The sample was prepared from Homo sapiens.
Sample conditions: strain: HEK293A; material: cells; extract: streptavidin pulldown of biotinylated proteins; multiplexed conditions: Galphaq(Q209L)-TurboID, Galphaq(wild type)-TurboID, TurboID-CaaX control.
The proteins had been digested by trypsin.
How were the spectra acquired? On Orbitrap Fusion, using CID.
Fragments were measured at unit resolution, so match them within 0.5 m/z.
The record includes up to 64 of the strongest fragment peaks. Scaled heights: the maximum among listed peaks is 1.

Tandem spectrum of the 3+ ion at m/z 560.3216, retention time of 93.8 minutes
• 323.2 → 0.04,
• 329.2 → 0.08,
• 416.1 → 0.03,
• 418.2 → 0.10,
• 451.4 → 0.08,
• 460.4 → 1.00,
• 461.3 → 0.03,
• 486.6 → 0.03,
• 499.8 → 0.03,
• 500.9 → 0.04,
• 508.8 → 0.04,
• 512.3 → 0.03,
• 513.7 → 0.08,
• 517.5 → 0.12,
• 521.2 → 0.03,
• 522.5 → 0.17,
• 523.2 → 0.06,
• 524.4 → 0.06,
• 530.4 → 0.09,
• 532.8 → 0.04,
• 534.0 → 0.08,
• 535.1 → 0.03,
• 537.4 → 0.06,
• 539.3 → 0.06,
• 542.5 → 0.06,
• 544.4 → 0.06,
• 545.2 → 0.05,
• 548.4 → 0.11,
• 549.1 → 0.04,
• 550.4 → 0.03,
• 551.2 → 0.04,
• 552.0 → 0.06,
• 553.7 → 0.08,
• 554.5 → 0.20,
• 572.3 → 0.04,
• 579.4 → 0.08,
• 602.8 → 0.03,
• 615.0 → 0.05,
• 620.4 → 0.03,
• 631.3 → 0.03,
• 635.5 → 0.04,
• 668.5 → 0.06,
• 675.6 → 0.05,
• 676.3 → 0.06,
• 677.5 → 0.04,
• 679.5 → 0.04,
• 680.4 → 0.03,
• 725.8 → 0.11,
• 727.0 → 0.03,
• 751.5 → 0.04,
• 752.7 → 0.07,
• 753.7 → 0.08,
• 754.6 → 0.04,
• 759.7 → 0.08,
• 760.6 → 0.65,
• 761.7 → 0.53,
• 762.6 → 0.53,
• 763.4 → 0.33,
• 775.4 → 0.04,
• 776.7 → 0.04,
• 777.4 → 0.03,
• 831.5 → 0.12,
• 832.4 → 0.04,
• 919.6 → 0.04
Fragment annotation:
mz,ion
329.2,y3
418.2,b1
451.4,y8-H2O^2
460.4,y8^2
517.5,b2
572.3,y5
760.6,b4
831.5,b5
832.4,b5+i
919.6,y8
Best match: (tmtpro)-LVQDAYLSRPGR - 0.98
Calculated mass: 1677.9487 Da | Precursor mass error: -3.4 ppm | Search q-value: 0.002 | Protein: Plexin-A1 (PLXNA1, Q9UIW2) | Residues: 311-322 | Neutral mass: 1677.943 Da | Order not shown by the fragments: Q3-D4, Y6-L7, S8-R9, P10-R12